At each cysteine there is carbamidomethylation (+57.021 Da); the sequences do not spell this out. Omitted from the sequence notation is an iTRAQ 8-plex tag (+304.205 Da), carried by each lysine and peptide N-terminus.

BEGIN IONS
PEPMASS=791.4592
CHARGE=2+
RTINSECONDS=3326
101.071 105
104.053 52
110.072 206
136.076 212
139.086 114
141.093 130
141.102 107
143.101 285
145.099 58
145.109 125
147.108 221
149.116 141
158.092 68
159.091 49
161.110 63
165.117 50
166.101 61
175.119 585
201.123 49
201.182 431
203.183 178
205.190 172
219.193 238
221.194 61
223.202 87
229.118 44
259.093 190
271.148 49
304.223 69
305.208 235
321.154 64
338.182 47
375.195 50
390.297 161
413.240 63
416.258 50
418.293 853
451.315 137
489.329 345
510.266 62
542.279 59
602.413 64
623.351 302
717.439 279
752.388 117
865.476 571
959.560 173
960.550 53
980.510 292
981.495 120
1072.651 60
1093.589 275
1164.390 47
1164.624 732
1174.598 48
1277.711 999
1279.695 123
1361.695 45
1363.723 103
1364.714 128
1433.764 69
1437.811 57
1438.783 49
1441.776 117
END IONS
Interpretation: LALDIEIATYR
Probability correct: 0.60
Not ruled out: LALDLEIATYR (prob. 0.35)
Peak annotations for the leading candidate:
- 136.076: imm Y
- 158.092: y1-NH3+
- 175.119: y1+
- 201.123: internal LD-CO
- 229.118: internal LD
- 321.154: y2-NH3+
- 338.182: y2+
- 390.297: a1+
- 413.240: internal ALDI
- 418.293: b1+
- 489.329: b2+
- 510.266: y4+
- 602.413: b3+
- 623.351: y5+
- 717.439: b4+
- 752.388: y6+
- 865.476: y7+
- 959.560: b6+
- 980.510: y8+
- 1072.651: b7+
- 1093.589: y9+
- 1164.624: y10+

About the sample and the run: Digestion: trypsin. The experiment used Q Exactive as its mass spectrometer.